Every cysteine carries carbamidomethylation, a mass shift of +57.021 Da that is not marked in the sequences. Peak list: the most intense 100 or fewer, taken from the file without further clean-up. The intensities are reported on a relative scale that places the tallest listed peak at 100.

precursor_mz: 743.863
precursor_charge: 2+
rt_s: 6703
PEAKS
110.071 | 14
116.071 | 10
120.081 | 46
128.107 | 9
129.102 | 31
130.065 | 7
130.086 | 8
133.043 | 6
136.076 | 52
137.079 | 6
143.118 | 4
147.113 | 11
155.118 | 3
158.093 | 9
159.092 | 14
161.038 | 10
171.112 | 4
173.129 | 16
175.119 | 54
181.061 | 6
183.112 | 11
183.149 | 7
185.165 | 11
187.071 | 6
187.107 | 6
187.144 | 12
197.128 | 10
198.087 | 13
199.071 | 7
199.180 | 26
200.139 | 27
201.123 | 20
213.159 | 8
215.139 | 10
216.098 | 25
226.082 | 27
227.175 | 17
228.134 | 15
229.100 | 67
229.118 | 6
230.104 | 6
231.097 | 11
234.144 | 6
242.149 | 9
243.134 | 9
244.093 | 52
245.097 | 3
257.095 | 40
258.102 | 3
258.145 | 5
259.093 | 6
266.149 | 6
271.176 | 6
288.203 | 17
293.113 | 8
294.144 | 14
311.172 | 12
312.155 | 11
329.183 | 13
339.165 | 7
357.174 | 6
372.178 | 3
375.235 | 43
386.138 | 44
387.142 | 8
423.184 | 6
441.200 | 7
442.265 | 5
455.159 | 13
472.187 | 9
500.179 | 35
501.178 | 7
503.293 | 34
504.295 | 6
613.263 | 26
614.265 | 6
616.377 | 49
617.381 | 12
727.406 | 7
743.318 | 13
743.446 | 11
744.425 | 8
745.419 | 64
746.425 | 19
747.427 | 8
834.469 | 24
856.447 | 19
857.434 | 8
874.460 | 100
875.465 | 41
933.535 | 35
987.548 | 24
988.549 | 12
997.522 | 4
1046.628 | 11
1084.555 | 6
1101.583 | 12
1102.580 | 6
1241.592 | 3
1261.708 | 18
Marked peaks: none
Candidate peptides: no reliable match
Precursor neutral mass: 1485.711 Da

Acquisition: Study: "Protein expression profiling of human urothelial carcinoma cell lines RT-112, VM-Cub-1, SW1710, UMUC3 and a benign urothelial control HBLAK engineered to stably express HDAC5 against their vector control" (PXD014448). The sample derives from Homo sapiens. Sample conditions: strain: UM-UC-3; material: cultured cells; genotype: empty vector control; health: urothelial carcinoma; medium: DMEM GlutaMAX with 10% fetal calf serum. The digesting enzyme was trypsin. Instrument: Q Exactive (fragmentation by HCD).